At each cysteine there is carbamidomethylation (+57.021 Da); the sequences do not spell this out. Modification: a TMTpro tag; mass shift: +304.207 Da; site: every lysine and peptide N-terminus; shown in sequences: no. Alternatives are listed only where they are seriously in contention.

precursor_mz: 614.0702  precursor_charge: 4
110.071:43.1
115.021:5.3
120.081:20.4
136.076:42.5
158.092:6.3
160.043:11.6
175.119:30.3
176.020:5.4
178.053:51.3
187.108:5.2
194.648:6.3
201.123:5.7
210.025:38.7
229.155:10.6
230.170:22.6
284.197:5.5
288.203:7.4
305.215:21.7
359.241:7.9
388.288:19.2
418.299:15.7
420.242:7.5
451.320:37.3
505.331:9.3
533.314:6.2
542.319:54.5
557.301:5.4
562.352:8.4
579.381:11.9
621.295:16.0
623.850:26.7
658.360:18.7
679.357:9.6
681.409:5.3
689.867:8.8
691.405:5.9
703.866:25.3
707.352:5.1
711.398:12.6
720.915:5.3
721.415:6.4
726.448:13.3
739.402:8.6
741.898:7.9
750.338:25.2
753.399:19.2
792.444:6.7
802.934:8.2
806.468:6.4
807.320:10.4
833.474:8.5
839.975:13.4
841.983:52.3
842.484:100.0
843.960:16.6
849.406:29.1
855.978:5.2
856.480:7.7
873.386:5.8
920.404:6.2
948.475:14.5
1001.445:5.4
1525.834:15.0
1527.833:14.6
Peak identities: 175.119 = y1 +R, 621.295 = y6, 750.338 = y7 +E, 849.406 = y8 +V, 948.475 = y9 +V, 542.319 = b5++, 623.850 = b6++ +Y, 703.866 = b7++ +C, 753.399 = b8++ +V, 802.934 = b9++ +V, 158.092 = y1-NH3, 533.314 = b5-H2O++, 843.960 = b10-NH3++, 136.076 = Imm-Y, 305.215 = intact tag
Candidates:
#1 SDSGKYCVVVENSTGSR (99%)
PTMs: only the fixed ones
Elemental formula: C90[13C]14H171N25[15N]4O36S
Backbone bonds with an ion: 8 of 16
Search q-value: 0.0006
Taxon: Mus musculus
Precursor neutral mass: 2452.252 Da
Order not shown by the fragments: S1-K5, N12-S16

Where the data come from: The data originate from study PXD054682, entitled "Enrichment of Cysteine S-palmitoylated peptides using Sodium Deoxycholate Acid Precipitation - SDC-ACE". The study covers Acyrthosiphon pisum and Mus musculus. Sample details: material: tissue membrane protein fraction (pooled TMT mix of six tissues); tmt channels: kidney, heart, brain, liver, brown adipose tissue, white adipose tissue (2 replicates each), tissue mixture; extract: SDC-ACE enriched de-palmitoylated peptides; method: TMTpro labelling, high pH RP fractionation, Orbitrap Exploris 480, HCD; fraction: high pH fraction 04. Digest: trypsin. How were the ions fragmented? By HCD.